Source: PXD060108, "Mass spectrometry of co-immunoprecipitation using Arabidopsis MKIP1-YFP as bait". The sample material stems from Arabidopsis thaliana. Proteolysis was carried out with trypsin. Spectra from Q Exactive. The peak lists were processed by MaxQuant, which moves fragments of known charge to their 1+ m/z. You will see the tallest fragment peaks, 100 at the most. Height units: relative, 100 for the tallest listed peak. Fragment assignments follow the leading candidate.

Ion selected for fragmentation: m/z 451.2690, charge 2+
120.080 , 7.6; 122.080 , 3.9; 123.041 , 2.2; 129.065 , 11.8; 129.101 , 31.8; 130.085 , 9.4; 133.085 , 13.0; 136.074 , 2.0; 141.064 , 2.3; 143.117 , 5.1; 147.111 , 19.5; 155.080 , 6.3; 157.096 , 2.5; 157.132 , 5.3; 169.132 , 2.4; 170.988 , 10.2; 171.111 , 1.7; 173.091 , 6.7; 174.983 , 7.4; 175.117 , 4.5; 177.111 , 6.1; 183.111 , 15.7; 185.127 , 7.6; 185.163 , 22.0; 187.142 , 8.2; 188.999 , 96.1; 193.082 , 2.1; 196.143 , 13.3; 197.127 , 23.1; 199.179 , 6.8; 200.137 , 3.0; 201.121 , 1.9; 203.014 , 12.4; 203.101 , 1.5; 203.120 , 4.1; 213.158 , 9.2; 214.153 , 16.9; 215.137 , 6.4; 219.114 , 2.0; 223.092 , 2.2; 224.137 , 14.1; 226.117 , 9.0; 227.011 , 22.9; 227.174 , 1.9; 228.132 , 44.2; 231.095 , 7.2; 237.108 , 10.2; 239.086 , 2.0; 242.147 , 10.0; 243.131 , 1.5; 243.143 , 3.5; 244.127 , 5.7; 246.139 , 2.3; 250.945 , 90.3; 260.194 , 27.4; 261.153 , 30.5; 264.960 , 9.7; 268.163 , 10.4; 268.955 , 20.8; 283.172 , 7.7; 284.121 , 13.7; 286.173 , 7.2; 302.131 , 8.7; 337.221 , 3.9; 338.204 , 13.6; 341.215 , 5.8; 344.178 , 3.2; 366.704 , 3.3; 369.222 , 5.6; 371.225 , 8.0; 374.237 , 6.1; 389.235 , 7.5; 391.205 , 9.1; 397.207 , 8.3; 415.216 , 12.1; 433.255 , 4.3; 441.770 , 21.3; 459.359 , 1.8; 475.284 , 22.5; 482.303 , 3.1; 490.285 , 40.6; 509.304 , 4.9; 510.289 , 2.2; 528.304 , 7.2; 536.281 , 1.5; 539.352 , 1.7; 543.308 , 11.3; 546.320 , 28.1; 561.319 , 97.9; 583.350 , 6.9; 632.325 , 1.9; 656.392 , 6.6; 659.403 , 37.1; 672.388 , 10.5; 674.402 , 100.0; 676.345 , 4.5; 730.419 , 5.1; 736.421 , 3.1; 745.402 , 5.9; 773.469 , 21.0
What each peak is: b2 (129.065), y1-H2O (129.101), y1-NH3 (130.085), y1 (147.111), a3 (200.137), b3 (228.132), y2 (260.194), internal LAT-H2O (268.163), internal ATE-H2O (284.121), internal LAT (286.173), internal ATE (302.131), b4 (341.215), internal TEL (344.178), y3-H2O (371.225), y3 (389.235), internal LATE (415.216), y4 (490.285), y5-H2O (543.308), y5 (561.319), y6-H2O (656.392), y6 (674.402), y7 (773.469)
Possible peptides:
  GAVLATELK, probability 90%
Modified residues: none | Formula: C40H72N10O13 | Theoretical neutral mass: 900.5280 Da | Precursor error: -5.1 ppm | Bond coverage: 7 of 8 | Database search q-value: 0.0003 | Precursor neutral mass: 900.523 Da | Order taken from the database: G1-A2